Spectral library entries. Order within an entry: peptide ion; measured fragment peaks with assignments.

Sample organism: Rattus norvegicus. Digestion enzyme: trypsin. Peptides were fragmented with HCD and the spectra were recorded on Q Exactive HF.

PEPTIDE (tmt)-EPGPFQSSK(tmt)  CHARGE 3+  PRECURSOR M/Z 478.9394
100.113(4)
101.071(6) "Q immonium"
110.072(22)
120.081(6) "F immonium"
136.076(14)
155.082(5)
159.113(4)
171.113(8)
175.119(12)
181.097(7)
217.369(7)
217.408(8)
218.167(8)
218.189(11)
230.171(49) "whole tag"
248.181(22)
273.211(5)
304.309(4)
305.676(4)
322.186(5)
337.670(5)
345.198(25)
359.208(5)
376.222(4)
376.276(100) "y1"
379.189(7)
394.174(8)
400.710(10)
414.707(11)
423.221(17)
429.794(6)
433.299(11)
447.315(11)
463.309(7) "y2"
470.256(4)
473.329(7)
475.345(34)
508.262(29)
513.288(27) "b3"
525.287(15)
539.339(5)
544.362(6)
546.379(6)
550.339(11) "y3"
561.363(4)
562.377(40)
572.328(10)
573.348(4)
574.345(8)
577.284(13)
590.338(13)
594.313(11)
615.401(18)
622.305(60)
624.302(6)
633.401(8)
638.865(5)
640.881(4)
643.363(9)
660.387(10) "y4-H2O"
661.375(37) "y4-NH3"
716.448(6)
726.432(6)
744.446(17)
Certainty: firm

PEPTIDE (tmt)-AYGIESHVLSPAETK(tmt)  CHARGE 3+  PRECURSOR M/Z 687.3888
102.056(4) "E immonium"
110.072(100) "H immonium"
120.081(5)
136.076(14) "Y immonium"
156.078(4)
159.092(6)
175.119(8)
197.104(4)
209.104(5)
230.171(25) "whole tag"
248.181(15)
252.110(4)
253.093(4)
270.120(29)
288.203(9)
341.157(8)
376.276(22) "y1"
387.733(5) "y5++"
412.196(4)
425.219(8)
471.260(4)
473.332(4)
477.325(12) "y2"
480.261(25)
485.255(18) "b7-H2O++"
489.364(3)
494.259(48) "b7++"
529.795(7)
543.793(24) "b8++"
586.401(3)
600.341(10) "b9++"
606.368(10) "y3"
607.338(5)
621.326(5)
630.332(5)
634.376(5) "b4"
634.849(10) "b10-H2O++"
642.842(3)
643.852(7) "b10++"
649.359(4)
659.406(4)
677.407(6) "y4"
678.357(4)
678.840(10)
681.392(5) "precursor-H2O+++"
738.350(10)
759.447(4)
763.418(12) "b5"
774.457(47) "y5"
778.389(10)
817.484(3)
832.446(7) "b6-H2O"
849.434(22)
850.451(36) "b6"
861.490(29) "y6"
924.441(5)
951.552(6)
952.060(8)
962.518(13)
974.576(24) "y7"
987.520(4) "b7"
1033.552(21)
1073.651(5) "y8"
1104.593(25)
Certainty: firm